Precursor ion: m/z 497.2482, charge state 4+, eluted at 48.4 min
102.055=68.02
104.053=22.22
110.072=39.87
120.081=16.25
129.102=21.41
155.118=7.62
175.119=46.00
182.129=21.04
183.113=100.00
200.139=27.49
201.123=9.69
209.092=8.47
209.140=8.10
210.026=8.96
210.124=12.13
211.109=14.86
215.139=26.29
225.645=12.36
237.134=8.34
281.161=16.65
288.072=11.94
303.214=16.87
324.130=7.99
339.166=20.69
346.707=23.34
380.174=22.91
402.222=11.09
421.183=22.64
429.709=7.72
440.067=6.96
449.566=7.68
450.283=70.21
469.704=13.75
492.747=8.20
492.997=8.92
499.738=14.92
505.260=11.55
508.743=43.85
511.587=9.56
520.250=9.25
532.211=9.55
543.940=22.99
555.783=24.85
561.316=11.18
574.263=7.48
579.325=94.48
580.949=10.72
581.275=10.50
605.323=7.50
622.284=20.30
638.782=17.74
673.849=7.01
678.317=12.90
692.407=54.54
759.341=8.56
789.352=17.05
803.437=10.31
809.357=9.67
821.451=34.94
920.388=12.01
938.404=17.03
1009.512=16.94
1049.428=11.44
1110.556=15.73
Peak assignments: int VT-H2O (183.113), y4+ (579.325), y3+ (450.283), immonium E (102.055), y5+ (692.407), y1+ (175.119), b10-H2O++ (508.743), immonium H (110.072), y6+ (821.451), a2+ (200.139), y9++ (555.783), y5++ (346.707), y14+++ (543.940), b7-H2O++ (380.174), int PGEH (421.183), immonium M (104.053), b3-H2O+ (339.166), b6-H2O+ (622.284), b12-H2O++ (638.782), y8+ (1009.512), y2+ (303.214), y4-H2O++ (281.161), immonium F (120.081), y9+ (1110.556), b2-NH3+ (211.109), y3++ (225.645), b2-H2O+ (210.124), y8++ (505.260), y4-H2O+ (561.316), y6-H2O++ (402.222), y6-H2O+ (803.437), int VT (201.123), y13+++ (511.587), int PGEHV (520.250), parent-NH3++++ (492.997), b7-H2O+ (759.341), int HV (237.134), parent-H2O++++ (492.747), int HV-CO (209.140), int GEH (324.130), b8-H2O++ (429.709), y11+++ (449.566), y10++ (605.323), b11-H2O++ (574.263), y11++ (673.849)
Call: QVEPGEHVTGMELEFKR [almost certain]
PTMs: none
Monoisotopic mass: 1984.9677 Da
Precursor mass error: -2.0 ppm
Intensity explained: 81%
Cleavages seen: 12 of 16
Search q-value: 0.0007
Precursor neutral mass: 1984.964 Da
Peptide ends: one end was not made by the enzyme
Stretches of unproven order: Q1-E3, G5-E6, G10-M11

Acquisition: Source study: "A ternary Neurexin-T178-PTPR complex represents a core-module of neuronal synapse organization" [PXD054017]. Species in the dataset: Mus musculus and Rattus norvegicus. Enzymatic digestion was performed using trypsin.